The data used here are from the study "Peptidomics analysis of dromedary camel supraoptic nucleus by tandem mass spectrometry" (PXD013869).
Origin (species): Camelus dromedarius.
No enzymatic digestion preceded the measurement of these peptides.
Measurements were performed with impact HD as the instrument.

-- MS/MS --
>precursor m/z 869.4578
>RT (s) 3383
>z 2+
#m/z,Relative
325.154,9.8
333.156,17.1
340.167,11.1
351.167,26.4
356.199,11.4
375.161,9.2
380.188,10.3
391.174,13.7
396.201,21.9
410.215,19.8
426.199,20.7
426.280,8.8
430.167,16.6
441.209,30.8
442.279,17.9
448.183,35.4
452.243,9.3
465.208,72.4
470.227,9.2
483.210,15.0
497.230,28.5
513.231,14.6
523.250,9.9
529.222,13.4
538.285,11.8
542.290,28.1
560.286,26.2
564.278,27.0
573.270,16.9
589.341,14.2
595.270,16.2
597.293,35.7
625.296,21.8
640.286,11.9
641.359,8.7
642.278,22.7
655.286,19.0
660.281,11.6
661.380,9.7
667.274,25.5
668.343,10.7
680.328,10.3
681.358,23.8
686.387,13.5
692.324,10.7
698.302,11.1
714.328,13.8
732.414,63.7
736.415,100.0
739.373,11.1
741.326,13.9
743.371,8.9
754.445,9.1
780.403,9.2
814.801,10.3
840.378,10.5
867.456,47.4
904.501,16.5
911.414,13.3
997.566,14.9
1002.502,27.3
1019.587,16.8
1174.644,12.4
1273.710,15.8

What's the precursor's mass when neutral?
It is 1736.901 Da, since (m/z − 1.00728) × 2 gives that value.

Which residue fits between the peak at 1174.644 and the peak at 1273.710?
Gap 99.066: valine (V), residue mass 99.068.

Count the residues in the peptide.
Residues: 16.

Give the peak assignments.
{"y3": 351.167, "y4": 465.208, "y5": 564.278, "y10": 1002.502, "b4": 426.280, "b5": 589.341, "b6": 736.415, "b8": 904.501, "b10^2": 538.285, "b11": 1174.644, "b12": 1273.710, "y3-18": 333.156, "y4-17": 448.183}

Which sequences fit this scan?
VVARYFPAGNVVNQGF 0.99

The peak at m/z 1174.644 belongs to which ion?
The annotation at m/z 1174.644 is b11, which stands for the first 11 residues (VVARYFPAGNV), charge 1+.

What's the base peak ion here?
Ion: b6. m/z: 736.415. Corresponds to the first 6 residues (VVARYF), charge 1+.